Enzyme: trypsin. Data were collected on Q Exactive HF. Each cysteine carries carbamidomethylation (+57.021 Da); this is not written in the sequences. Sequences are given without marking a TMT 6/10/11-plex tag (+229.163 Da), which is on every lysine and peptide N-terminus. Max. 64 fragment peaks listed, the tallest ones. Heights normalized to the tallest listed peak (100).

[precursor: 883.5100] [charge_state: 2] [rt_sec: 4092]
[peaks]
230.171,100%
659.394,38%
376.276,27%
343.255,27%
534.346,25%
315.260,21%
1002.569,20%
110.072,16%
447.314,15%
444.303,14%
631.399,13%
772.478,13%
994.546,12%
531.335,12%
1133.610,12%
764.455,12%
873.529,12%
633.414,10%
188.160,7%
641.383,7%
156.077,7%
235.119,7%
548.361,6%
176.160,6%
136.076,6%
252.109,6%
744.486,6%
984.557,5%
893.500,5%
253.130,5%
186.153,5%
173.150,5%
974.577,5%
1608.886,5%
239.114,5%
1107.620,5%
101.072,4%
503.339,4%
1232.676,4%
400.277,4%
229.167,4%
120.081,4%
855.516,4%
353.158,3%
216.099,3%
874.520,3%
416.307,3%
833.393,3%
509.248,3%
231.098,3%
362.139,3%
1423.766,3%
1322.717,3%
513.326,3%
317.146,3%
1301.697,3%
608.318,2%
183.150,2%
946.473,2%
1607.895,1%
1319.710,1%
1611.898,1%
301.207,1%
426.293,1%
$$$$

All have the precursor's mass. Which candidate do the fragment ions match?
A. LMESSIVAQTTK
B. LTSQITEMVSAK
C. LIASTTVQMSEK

Answer B: LTSQITEMVSAK. Matching the b and y ions to the spectrum gives 3 for A, 20 for B and 3 for C.

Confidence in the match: 0.99
Marked peaks: [(101.072, "Imm-Q"), (216.099, "internal-SQ"), (230.171, "intact tag"), (231.098, "internal-TE"), (315.260, "a1"), (317.146, "internal-TSQ"), (343.255, "b1"), (362.139, "internal-TEM"), (376.276, "y1"), (416.307, "a2"), (426.293, "b2-H2O"), (444.303, "b2"), (447.314, "y2"), (503.339, "a3"), (513.326, "b3-H2O"), (531.335, "b3"), (534.346, "y3"), (631.399, "a4"), (633.414, "y4"), (641.383, "b4-H2O"), (659.394, "b4"), (744.486, "a5"), (764.455, "y5"), (772.478, "b5"), (855.516, "b6-H2O"), (873.529, "b6"), (893.500, "y6"), (974.577, "a7"), (984.557, "b7-H2O"), (994.546, "y7"), (1002.569, "b7"), (1107.620, "y8"), (1133.610, "b8"), (1232.676, "b9"), (1301.697, "b10-H2O"), (1319.710, "b10"), (1322.717, "y10"), (1423.766, "y11")]